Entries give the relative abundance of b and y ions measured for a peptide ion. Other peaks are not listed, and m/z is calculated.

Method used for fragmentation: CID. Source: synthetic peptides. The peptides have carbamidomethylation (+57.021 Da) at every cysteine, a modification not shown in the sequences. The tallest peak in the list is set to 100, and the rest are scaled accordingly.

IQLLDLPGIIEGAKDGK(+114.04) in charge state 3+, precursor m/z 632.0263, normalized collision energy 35
```
'242.150','22' "b2"
'261.156','2' "y1"
'318.177','3' "y2"
'355.234','13' "b3"
'409.704','2' "y7²⁺"
'433.204','3' "y3"
'466.246','5' "y8²⁺"
'468.318','5' "b4"
'561.299','4' "y4"
'583.345','6' "b5"
'599.825','22' "y11²⁺"
'656.367','11' "y12²⁺"
'689.358','21' "y6"
'696.429','6' "b6"
'713.880','18' "y13²⁺"
'770.422','67' "y14²⁺"
'788.951','3' "b15²⁺"
'818.400','26' "y7"
'826.965','100' "y15²⁺"
'850.503','5' "b8"
'890.994','6' "y16²⁺"
'931.484','5' "y8"
'963.587','10' "b9"
'1076.671','1' "b10"
'1198.643','3' "y11"
```

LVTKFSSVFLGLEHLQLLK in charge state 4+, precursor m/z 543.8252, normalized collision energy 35
```
'213.160','4' "b2"
'373.281','1' "y3"
'388.576','3' "y10³⁺"
'431.755','3' "b8²⁺"
'437.599','18' "y11³⁺"
'440.766','1' "y7²⁺"
'442.302','1' "b4"
'470.622','3' "y12³⁺"
'497.308','3' "y8²⁺"
'499.633','3' "y13³⁺"
'501.340','2' "y4"
'505.289','4' "b9²⁺"
'525.819','51' "y9²⁺"
'528.643','2' "y14³⁺"
'561.832','2' "b10²⁺"
'582.361','21' "y10²⁺"
'620.365','2' "y16³⁺"
'654.047','100' "y17³⁺"
'655.895','42' "y11²⁺"
'687.070','11' "y18³⁺"
'705.429','3' "y12²⁺"
'748.945','1' "y13²⁺"
'763.435','4' "b7"
'862.503','7' "b8"
'865.996','5' "y15²⁺"
'1009.572','2' "b9"
```

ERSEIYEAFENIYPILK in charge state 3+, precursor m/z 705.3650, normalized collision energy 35
```
'260.197','4' "y2"
'373.183','4' "b3"
'389.690','3' "b6²⁺"
'430.766','2' "y7²⁺"
'454.211','5' "b7²⁺"
'470.334','63' "y4"
'489.730','16' "b8²⁺"
'495.287','4' "y8²⁺"
'502.226','3' "b4"
'563.264','22' "b9²⁺"
'568.821','7' "y9²⁺"
'604.340','7' "y10²⁺"
'615.310','22' "b5"
'627.786','23' "b10²⁺"
'633.397','98' "y5"
'668.861','18' "y11²⁺"
'684.807','33' "b11²⁺"
'741.349','100' "b12²⁺"
'746.481','13' "y6"
'750.393','2' "y12²⁺"
'778.373','8' "b6"
'806.935','1' "y13²⁺"
'822.881','82' "b13²⁺"
'860.524','28' "y7"
'871.407','10' "b14²⁺"
'907.416','12' "b7"
'914.972','3' "y15²⁺"
'927.949','11' "b15²⁺"
'978.453','15' "b8"
'984.491','29' "b16²⁺"
'989.567','16' "y8"
'993.023','6' "y16²⁺"
'1125.521','4' "b9"
'1136.635','6' "y9"
'1207.672','2' "y10"
'1254.564','3' "b10"
'1368.607','1' "b11"
```

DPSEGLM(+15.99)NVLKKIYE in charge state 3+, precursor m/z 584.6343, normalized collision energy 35
```
'213.087','10' "b2"
'300.119','6' "b3"
'311.124','4' "y2"
'397.245','1' "y6²⁺"
'429.162','8' "b4"
'486.183','5' "b5"
'503.800','4' "y8²⁺"
'552.303','2' "y4"
'577.318','10' "y9²⁺"
'599.267','2' "b6"
'633.860','13' "y10²⁺"
'662.371','73' "y11²⁺"
'664.848','2' "b12²⁺"
'680.398','3' "y5"
'721.390','2' "b13²⁺"
'726.892','50' "y12²⁺"
'746.303','2' "b7"
'770.408','100' "y13²⁺"
'793.482','6' "y6"
'802.921','5' "b14²⁺"
'818.934','3' "y14²⁺"
'860.345','2' "b8"
```

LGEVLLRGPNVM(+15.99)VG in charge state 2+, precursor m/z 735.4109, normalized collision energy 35
```
'300.155','4' "b3"
'322.143','14' "y3"
'399.224','6' "b4"
'421.212','3' "y4"
'512.308','10' "b5"
'525.309','1' "b10²⁺"
'535.254','4' "y5"
'574.843','6' "b11²⁺"
'585.837','4' "y11²⁺"
'625.392','15' "b6"
'632.307','15' "y6"
'648.361','100' "b12²⁺"
'650.358','4' "y12²⁺"
'678.869','5' "y13²⁺"
'689.329','57' "y7"
'697.895','79' "b13²⁺"
'781.493','62' "b7"
'838.515','19' "b8"
'845.430','31' "y8"
'935.567','2' "b9"
'958.514','26' "y9"
'1049.610','10' "b10"
'1071.598','16' "y10"
'1148.679','43' "b11"
'1170.666','3' "y11"
'1295.714','2' "b12"
```

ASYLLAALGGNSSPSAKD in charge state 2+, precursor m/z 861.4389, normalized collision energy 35
```
'262.140','7' "y2"
'333.177','4' "y3"
'420.209','3' "y4"
'435.224','2' "b4"
'460.209','1' "y10²⁺"
'516.751','2' "y11²⁺"
'517.262','100' "y5"
'548.308','5' "b5"
'552.270','1' "y12²⁺"
'587.789','2' "y13²⁺"
'604.294','31' "y6"
'619.345','10' "b6"
'644.331','3' "y14²⁺"
'690.382','19' "b7"
'691.326','18' "y7"
'700.873','4' "y15²⁺"
'782.404','8' "y16²⁺"
'794.920','53' "b17²⁺"
'803.466','55' "b8"
'805.369','19' "y8"
'825.920','8' "y17²⁺"
'917.509','9' "b10"
'919.412','80' "y10"
'1031.552','18' "b11"
'1032.496','27' "y11"
'1103.533','16' "y12"
'1118.584','32' "b12"
'1174.570','12' "y13"
'1205.616','54' "b13"
'1287.654','4' "y14"
'1302.669','1' "b14"
'1389.701','6' "b15"
'1460.738','25' "b16"
```

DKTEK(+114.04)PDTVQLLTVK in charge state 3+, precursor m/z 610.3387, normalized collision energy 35
```
'244.129','3' "b2"
'246.181','7' "y2"
'287.202','1' "y5²⁺"
'345.177','1' "b3"
'347.229','45' "y3"
'351.231','7' "y6²⁺"
'358.682','11' "b5²⁺"
'400.766','7' "y7²⁺"
'407.209','6' "b6²⁺"
'451.289','7' "y8²⁺"
'460.313','26' "y4"
'464.722','12' "b7²⁺"
'474.219','2' "b4"
'508.803','9' "y9²⁺"
'515.246','23' "b8²⁺"
'557.329','100' "y10²⁺"
'564.780','94' "b9²⁺"
'573.397','42' "y5"
'628.810','27' "b10²⁺"
'678.398','3' "y11²⁺"
'685.352','42' "b11²⁺"
'701.456','79' "y6"
'716.357','97' "b5"
'741.894','57' "b12²⁺"
'742.920','44' "y12²⁺"
'792.417','19' "b13²⁺"
'793.443','11' "y13²⁺"
'800.524','29' "y7"
'813.410','6' "b6"
'841.952','12' "b14²⁺"
'857.491','8' "y14²⁺"
'901.572','10' "y8"
'928.437','7' "b7"
'1016.599','5' "y9"
'1029.485','4' "b8"
'1113.651','8' "y10"
'1128.553','3' "b9"
```

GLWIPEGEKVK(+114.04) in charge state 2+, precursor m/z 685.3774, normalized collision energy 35
```
'357.192','32' "b3"
'450.743','7' "y7²⁺"
'470.276','15' "b4"
'488.319','1' "y3"
'507.285','3' "y8²⁺"
'600.325','6' "y9²⁺"
'656.867','1' "y10²⁺"
'674.383','2' "y5"
'803.426','2' "y6"
'882.436','2' "b8"
'900.479','100' "y7"
'1013.563','7' "y8"
```

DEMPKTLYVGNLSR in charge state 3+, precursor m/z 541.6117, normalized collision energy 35
```
'175.119','20' "y1"
'245.077','52' "b2"
'262.151','22' "y2"
'273.653','5' "y5²⁺"
'301.136','5' "b5²⁺"
'323.188','43' "y6²⁺"
'375.235','18' "y3"
'376.117','34' "b3"
'404.719','25' "y7²⁺"
'408.202','6' "b7²⁺"
'461.261','11' "y8²⁺"
'473.170','32' "b4"
'489.278','60' "y4"
'489.734','100' "b8²⁺"
'511.785','31' "y9²⁺"
'546.299','26' "y5"
'567.779','48' "b10²⁺"
'575.833','6' "y10²⁺"
'601.265','15' "b5"
'624.359','71' "y11²⁺"
'624.800','100' "b11²⁺"
'645.368','63' "y6"
'681.342','72' "b12²⁺"
'689.879','68' "y12²⁺"
'702.313','25' "b6"
'724.858','11' "b13²⁺"
'754.401','8' "y13²⁺"
'808.431','9' "y7"
'815.397','25' "b7"
'978.460','60' "b8"
'1077.529','3' "b9"
'1134.550','3' "b10"
```

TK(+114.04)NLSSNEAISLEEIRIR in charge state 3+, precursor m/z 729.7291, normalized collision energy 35
```
'279.198','2' "y4²⁺"
'344.193','16' "b2"
'458.236','6' "b3"
'508.298','4' "y8²⁺"
'557.388','3' "y4"
'564.840','2' "y9²⁺"
'571.320','8' "b4"
'600.359','8' "y10²⁺"
'630.315','2' "b11²⁺"
'658.352','8' "b5"
'664.880','4' "y11²⁺"
'686.431','6' "y5"
'721.902','5' "y12²⁺"
'765.418','12' "y13²⁺"
'808.934','61' "y14²⁺"
'815.473','2' "y6"
'815.900','1' "b14²⁺"
'865.476','39' "y15²⁺"
'922.497','100' "y16²⁺"
'928.557','2' "y7"
'988.469','2' "b8"
'1007.034','2' "b17²⁺"
'1015.589','1' "y8"
'1043.566','2' "y17²⁺"
'1059.506','1' "b9"
```

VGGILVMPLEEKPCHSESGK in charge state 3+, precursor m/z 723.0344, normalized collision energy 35
```
'327.203','5' "b4"
'440.287','10' "b5"
'539.355','8' "b6"
'579.764','1' "y10²⁺"
'644.300','1' "y6"
'670.396','7' "b7"
'749.354','32' "y13²⁺"
'814.874','62' "y14²⁺"
'864.408','72' "y15²⁺"
'880.532','1' "b9"
'901.383','2' "y8"
'920.950','100' "y16²⁺"
'977.492','3' "y17²⁺"
'1006.003','8' "y18²⁺"
'1034.514','10' "y19²⁺"
```